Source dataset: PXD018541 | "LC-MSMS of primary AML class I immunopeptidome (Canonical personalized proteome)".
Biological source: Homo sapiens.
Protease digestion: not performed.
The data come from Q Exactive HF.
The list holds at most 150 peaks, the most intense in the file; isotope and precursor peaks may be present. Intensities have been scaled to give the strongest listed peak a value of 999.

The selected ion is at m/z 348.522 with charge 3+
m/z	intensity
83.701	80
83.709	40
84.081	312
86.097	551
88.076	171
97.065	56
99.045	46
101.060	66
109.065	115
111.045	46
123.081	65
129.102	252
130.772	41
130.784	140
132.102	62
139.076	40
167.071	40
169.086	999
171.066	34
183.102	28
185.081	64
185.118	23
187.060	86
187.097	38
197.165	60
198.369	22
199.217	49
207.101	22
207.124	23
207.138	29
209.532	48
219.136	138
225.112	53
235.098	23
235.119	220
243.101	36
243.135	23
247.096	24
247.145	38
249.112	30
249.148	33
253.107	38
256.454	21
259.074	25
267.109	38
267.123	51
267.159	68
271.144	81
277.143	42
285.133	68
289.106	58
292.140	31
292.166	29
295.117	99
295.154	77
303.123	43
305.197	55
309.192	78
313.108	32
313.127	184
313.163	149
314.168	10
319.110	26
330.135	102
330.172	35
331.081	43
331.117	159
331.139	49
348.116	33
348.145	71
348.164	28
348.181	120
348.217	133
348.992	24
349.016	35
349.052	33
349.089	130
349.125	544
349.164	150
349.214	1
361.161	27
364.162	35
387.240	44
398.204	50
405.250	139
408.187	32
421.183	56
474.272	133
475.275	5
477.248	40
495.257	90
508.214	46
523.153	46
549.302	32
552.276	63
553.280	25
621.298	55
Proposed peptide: KYISGPHEL (prob. 0.99)
Modifications: none
Chemical formula: C48H74N12O14
Calculated mass: 1042.5447 Da
Intensity explained: 20%
Neutral mass: 1042.544 Da
Residues the ladder does not order: K1-Y2, H7-E8
Interpreted peaks:
m/z 84.081: imm. K-NH3
m/z 86.097: imm. L/I
m/z 132.102: y1
m/z 243.135: y2-H2O
m/z 292.166: b2
m/z 387.240: b3-H2O
m/z 398.204: y3
m/z 405.250: b3
m/z 474.272: b4-H2O
m/z 475.275: b4-H2O 13C
m/z 477.248: y4-H2O
m/z 495.257: y4
m/z 549.302: b5
m/z 552.276: y5
m/z 553.280: y5 13C
m/z 621.298: y6-H2O